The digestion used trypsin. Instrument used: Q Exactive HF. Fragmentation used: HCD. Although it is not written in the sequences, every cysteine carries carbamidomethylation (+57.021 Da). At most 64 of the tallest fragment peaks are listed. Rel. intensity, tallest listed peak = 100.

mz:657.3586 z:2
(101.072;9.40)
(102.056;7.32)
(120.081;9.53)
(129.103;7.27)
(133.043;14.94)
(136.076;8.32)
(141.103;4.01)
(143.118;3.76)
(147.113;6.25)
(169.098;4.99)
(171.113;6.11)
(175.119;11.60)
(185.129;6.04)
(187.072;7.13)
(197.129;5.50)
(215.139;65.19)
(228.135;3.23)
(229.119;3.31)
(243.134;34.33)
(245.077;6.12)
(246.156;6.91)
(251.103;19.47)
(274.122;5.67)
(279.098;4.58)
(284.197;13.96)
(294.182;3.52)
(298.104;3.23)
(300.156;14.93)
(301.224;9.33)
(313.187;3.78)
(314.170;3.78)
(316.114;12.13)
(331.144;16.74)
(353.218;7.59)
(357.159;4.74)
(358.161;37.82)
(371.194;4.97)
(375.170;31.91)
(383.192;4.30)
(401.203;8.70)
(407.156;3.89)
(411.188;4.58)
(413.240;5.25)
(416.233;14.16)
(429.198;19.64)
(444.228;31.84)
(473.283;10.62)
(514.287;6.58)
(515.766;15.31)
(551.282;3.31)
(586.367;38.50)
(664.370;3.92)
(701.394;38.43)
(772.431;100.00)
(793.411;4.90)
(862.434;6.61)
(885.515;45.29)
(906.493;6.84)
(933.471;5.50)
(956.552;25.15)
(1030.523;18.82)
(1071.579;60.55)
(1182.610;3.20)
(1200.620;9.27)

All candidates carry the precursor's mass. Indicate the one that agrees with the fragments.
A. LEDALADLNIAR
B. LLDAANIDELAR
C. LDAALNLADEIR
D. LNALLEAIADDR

A
Matched b and y ions stand at 13 for A, 4 for B, 5 for C and 3 for D.

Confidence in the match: high, 99%
Ions assigned: 102.056 -> immonium E; 175.119 -> y1; 185.129 -> int(AL); 187.072 -> int(DA); 215.139 -> a2; 228.135 -> int(LN); 229.119 -> int(DL); 243.134 -> b2; 245.077 -> int(ED); 246.156 -> y2; 298.104 -> int(EDA-H2O); 300.156 -> int(DAL); 316.114 -> int(EDA); 358.161 -> b3; 371.194 -> int(DALA); 401.203 -> a4; 411.188 -> b4-H2O; 413.240 -> int(LADL); 429.198 -> b4; 473.283 -> y4; 586.367 -> y5; 701.394 -> y6; 772.431 -> y7; 885.515 -> y8; 956.552 -> y9; 1071.579 -> y10; 1182.610 -> y11-H2O; 1200.620 -> y11